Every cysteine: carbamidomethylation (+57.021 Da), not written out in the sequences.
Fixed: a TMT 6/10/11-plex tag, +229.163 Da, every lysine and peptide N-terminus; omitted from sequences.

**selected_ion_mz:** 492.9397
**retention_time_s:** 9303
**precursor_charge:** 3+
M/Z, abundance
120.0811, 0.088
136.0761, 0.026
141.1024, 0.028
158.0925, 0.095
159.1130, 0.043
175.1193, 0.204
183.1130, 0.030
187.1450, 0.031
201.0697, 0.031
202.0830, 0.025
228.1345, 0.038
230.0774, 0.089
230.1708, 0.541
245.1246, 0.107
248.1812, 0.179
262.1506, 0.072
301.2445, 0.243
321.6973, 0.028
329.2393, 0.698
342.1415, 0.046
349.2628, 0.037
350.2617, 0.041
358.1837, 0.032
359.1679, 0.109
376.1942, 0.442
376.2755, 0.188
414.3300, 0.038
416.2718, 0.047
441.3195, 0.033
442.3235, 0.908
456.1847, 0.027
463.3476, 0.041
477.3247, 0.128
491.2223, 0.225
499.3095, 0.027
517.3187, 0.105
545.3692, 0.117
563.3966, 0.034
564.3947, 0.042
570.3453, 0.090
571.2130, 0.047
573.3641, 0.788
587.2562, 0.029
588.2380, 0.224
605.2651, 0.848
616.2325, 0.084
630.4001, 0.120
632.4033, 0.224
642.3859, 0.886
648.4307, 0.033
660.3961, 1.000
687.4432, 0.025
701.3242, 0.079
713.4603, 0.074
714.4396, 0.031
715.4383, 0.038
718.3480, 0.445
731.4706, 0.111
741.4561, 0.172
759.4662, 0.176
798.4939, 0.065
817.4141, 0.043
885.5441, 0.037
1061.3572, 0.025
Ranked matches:
1. VLMSVLNDNSR (confidence 99%)
Modifications: only the fixed ones | Monoisotopic mass: 1475.7969 Da | Share of listed intensity explained: 82% | Bond coverage: 10 of 10 | From protein: Complement C2 (C2, P06681) | Position in protein: 304-314 | Observed mass: 1475.797 Da | Residues whose order the peaks leave open: none
Explained peaks:
y1-NH3+: 158.0925
y1+: 175.1193
internal NS: 202.0830
internal LN: 228.1345
internal ND: 230.0774
cleaved tag: 230.1708
y2-NH3+: 245.1246
y2+: 262.1506
a1+: 301.2445
b1+: 329.2393
y3-H2O+: 358.1837
y3-NH3+: 359.1679
y3+: 376.1942
a2+: 414.3300
b2+: 442.3235
y4+: 491.2223
a3+: 545.3692
b3+: 573.3641
y5-H2O+: 587.2562
y5-NH3+: 588.2380
y5+: 605.2651
a4+: 632.4033
b4-H2O+: 642.3859
b4+: 660.3961
y6-NH3+: 701.3242
y6+: 718.3480
a5+: 731.4706
b5-H2O+: 741.4561
b5+: 759.4662
y7+: 817.4141

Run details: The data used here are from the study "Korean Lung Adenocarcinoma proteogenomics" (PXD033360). The sample originates from Homo sapiens. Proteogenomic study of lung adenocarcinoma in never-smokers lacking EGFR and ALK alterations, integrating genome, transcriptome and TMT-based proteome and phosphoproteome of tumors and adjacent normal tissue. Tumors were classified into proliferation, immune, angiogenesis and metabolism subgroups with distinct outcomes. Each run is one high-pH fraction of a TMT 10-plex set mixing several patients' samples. Cryo-pulverized tissue lysed in 8 M urea, reduced, alkylated, LysC/trypsin digested, TMT 10-plex labelled, high-pH reversed-phase fractionated (24 fractions), nanoLC C18 50 cm, 180 min gradient, Q Exactive DDA HCD. Conditions of this sample: material: lung tissue; clinical group: never-smoker lung adenocarcinoma without EGFR or ALK alteration; extract: tryptic peptides, high-pH reversed-phase fraction, global proteome; fraction: 24. Protein cleavage by trypsin. Spectra were recorded on Q Exactive using HCD fragmentation.